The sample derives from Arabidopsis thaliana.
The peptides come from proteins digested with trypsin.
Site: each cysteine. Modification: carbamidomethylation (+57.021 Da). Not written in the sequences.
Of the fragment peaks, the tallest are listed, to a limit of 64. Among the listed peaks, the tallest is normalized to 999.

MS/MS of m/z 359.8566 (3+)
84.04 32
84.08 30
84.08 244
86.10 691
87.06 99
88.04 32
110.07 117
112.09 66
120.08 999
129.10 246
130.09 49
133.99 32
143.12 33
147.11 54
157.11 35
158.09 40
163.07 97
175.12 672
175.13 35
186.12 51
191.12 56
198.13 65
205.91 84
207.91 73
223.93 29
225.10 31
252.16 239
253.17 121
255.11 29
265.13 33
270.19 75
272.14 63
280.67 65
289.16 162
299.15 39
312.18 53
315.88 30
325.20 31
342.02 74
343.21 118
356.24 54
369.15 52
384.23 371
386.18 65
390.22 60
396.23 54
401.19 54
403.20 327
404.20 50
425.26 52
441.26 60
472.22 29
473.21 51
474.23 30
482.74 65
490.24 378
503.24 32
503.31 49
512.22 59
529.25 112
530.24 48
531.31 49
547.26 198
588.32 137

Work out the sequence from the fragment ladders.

The 3+ precursor ion, m/z 359.8566, has neutral mass 1076.548 Da.

y series from the C-terminal end, starting value H2O + H+ (19.018):
y1 175.12: +156.10 = R
y2 289.16: +114.04 = N
y3 403.20: +114.04 = N
y4 490.24: +87.04 = S
y5 547.26: +57.02 = G
From the last y ion up to MH+: 530.30 = a stretch of undetermined residues

Take a proton (1.007) as the start and read the b series from the N-terminus:
b2 270.19: +269.18 = tentatively L/I + R, order unknown
b3 384.23: +114.04 = N
b4 531.31: +147.08 = F
b5 588.32: +57.01 = G

From these steps alone: (269.18 Da)NFGSNNR.

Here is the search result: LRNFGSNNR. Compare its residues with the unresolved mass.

The gap of 269.18 is LR, calculated 269.185.
The whole peptide comes to 1076.548 Da, against 1076.548 measured.

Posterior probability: 0.99
What each peak is:
120.08  imm F
86.10  imm L/I
175.12  y(1)
490.24  y(4)
384.23  b(3)
403.20  y(3)
547.26  y(5)
289.16  y(2)
588.32  b(5)
253.17  b(2)-NH3
529.25  y(5)-H2O
87.06  imm N
270.19  b(2)
112.09  imm R-NH3
386.18  y(3)-NH3
482.74  y(8)(2+)
272.14  y(2)-NH3
356.24  a(3)
473.21  y(4)-NH3
531.31  b(4)
158.09  y(1)-NH3
157.11  y(1)-H2O
265.13  y(5)-H2O(2+)
474.23  y(8)-NH3(2+)
472.22  y(4)-H2O